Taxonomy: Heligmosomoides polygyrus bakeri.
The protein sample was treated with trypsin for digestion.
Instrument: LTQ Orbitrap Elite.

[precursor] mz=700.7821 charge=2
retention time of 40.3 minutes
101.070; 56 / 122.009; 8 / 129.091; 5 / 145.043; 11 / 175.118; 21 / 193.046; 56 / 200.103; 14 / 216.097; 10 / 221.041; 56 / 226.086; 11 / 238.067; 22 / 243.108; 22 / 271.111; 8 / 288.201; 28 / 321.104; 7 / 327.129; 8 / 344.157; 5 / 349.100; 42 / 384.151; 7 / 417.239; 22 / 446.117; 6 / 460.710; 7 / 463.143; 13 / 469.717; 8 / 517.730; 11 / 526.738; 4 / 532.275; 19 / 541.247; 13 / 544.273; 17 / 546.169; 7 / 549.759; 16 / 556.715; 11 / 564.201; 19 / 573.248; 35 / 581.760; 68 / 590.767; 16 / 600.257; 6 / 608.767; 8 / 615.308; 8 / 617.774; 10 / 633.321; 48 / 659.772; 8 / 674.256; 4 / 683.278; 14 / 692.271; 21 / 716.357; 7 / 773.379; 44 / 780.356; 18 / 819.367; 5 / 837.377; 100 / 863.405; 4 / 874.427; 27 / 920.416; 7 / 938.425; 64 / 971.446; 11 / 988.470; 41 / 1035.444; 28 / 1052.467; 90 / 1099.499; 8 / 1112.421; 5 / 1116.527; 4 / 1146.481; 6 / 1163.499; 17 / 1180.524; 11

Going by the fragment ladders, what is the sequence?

The neutral mass calculated from the precursor m/z 700.7821 and charge 2+ is 1399.550 Da.

From the C-terminus, the y series, with water plus one proton (19.018) as its origin:
y1 175.118: +156.100 = R
y2 288.201: +113.083 = L/I
y4 532.275: +244.074 = a gap that could be D + E, or M(+15.99) + P
y5 633.321: +101.046 = T
y6 780.356: +147.035 = M(+15.99)
y7 837.377: +57.021 = G
y8 938.425: +101.048 = T
y9 1052.467: +114.042 = N
y10 1180.524: +128.057 = Q
Mass difference, last y ion to MH+: 220.03 = a gap that could be A + C(+45.99)

b ions read from the N-terminal end; the starting point is a proton (1.007):
b2 221.041: +220.034 = a gap that could be A + C(+45.99)
b3 349.100: +128.059 = Q
b4 463.143: +114.043 = N

Putting the steps together: (220.034 Da)QNTGM[Oxidation]T(244.074 Da)LR. This is not a full sequence. Read L as L or I.

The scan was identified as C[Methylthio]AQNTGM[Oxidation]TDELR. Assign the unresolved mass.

- C[Methylthio]A: calculated 220.034, observed 220.034
- DE: calculated 244.070, observed 244.074
Peptide mass: 1399.553 Da (calculated).

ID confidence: 99%
Peak identities: 101.07 = imm(Q), 122.01 = a1, 175.12 = y1, 193.05 = a2, 200.10 = AQ internal, 216.10 = NT internal, 221.04 = b2, 243.11 = QN internal, 288.20 = y2, 321.10 = a3, 344.16 = QNT internal, 349.10 = b3, 446.12 = b4-NH3, 460.71 = y8-H2O(2+), 463.14 = b4, 469.72 = y8(2+), 517.73 = y9-H2O(2+), 526.74 = y9(2+), 532.28 = y4, 581.76 = y10-H2O(2+), 590.77 = y10(2+), 615.31 = y5-H2O, 617.77 = y11-NH3(2+), 633.32 = y5, 692.27 = p-NH3(2+), 716.36 = y6-CH4SO, 773.38 = y7-CH4SO, 780.36 = y6, 819.37 = y7-H2O, 837.38 = y7, 874.43 = y8-CH4SO, 920.42 = y8-H2O, 938.43 = y8, 988.47 = y9-CH4SO, 1035.44 = y9-NH3, 1052.47 = y9, 1116.53 = y10-CH4SO, 1163.50 = y10-NH3, 1180.52 = y10